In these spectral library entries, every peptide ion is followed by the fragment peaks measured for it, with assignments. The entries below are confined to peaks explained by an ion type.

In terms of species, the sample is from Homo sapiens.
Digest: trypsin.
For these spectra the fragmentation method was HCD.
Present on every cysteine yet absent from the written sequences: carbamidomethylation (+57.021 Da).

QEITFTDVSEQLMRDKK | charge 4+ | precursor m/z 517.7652
147.113	30 (y1)
187.108	27 (y3-NH3^2+)
217.082	25 (int TD)
240.098	15 (b2-H2O)
258.109	21 (b2)
275.208	41 (y2)
345.141	13 (int SEQ)
353.182	18 (b3-H2O)
371.193	16 (b3)
454.230	31 (b4-H2O)
455.215	21 (b4-NH3)
472.239	25 (b4)
567.801	100 (y9^2+)
601.293	17 (b5-H2O)
617.336	36 (y10^2+)
674.849	39 (y11^2+)
677.378	22 (y5)
790.461	25 (y6)
817.371	22 (b7-H2O)
918.522	20 (y7)
1134.596	20 (y9)
ID confidence: 99%

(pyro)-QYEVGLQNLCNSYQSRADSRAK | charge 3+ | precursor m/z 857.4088
247.107	23 (a2)
275.103	25 (b2)
286.139	5 (int EVG)
376.150	9 (a3)
404.145	62 (b3)
461.283	53 (y4)
475.219	15 (a4)
485.204	8 (b4-H2O)
503.213	28 (b4)
560.235	66 (b5)
634.821	9 (y11^2+)
673.320	8 (b6)
691.842	13 (y12^2+)
763.349	5 (y13-NH3^2+)
771.857	47 (y13^2+)
828.400	26 (y14^2+)
876.906	12 (y15-NH3^2+)
885.420	79 (y15^2+)
940.940	26 (y16-NH3^2+)
949.451	67 (y16^2+)
1005.991	21 (y17^2+)
1025.994	26 (y18-NH3^2+)
1028.502	9 (b9)
1034.505	100 (y18^2+)
1084.035	12 (y19^2+)
ID confidence: 99%

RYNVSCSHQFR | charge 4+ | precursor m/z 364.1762
110.072	37 (immonium H)
112.088	16 (immonium R-NH3)
120.082	8 (immonium F)
133.044	4 (immonium C(cam))
157.109	9 (y1-H2O)
158.093	3 (y1-NH3)
175.120	22 (y1)
220.076	4 (int SC-CO)
248.071	9 (int SC)
292.178	11 (a2)
294.157	4 (y4^2+)
320.173	23 (b2)
322.188	15 (y2)
406.221	16 (a3)
434.216	100 (b3)
450.247	25 (y3)
461.205	12 (y7^2+)
505.290	12 (a4)
516.258	4 (b4-NH3)
533.285	9 (b4)
587.307	34 (y4)
674.340	48 (y5)
ID confidence: 99%